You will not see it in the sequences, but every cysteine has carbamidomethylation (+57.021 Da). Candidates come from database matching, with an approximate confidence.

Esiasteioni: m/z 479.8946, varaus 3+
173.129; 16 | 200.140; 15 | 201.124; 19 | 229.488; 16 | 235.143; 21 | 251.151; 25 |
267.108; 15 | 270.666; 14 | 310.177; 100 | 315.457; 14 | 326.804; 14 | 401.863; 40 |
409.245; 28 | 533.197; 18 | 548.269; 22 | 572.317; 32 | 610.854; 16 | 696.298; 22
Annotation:
- 310.177: y2 +YK
- 409.245: y3 +V
- 572.317: y4 +Y
- 548.269: y8++
- 251.151: internal LH
- 267.108: internal HE
Candidate: NDLHEEQYVYK
ID confidence: probable
Competing matches: none
Mods: none; Formula: C64H92N16O22; Monoisotopic mass: 1436.6572 Da; Mass error: +3.3 ppm; Explained intensity: 50%; Backbone bonds with an ion: 4 of 10; Observed mass: 1436.662 Da; Order taken from the database: N1-L3, H4-Q7, Y10-K11

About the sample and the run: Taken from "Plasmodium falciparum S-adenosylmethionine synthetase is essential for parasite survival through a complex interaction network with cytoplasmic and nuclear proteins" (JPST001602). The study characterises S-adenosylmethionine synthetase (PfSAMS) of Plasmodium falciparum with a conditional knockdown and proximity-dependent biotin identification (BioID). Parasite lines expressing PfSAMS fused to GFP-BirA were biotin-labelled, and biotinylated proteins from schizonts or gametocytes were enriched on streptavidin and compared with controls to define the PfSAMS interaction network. Digestion was done with trypsin. Peptide fragmentation: HCD.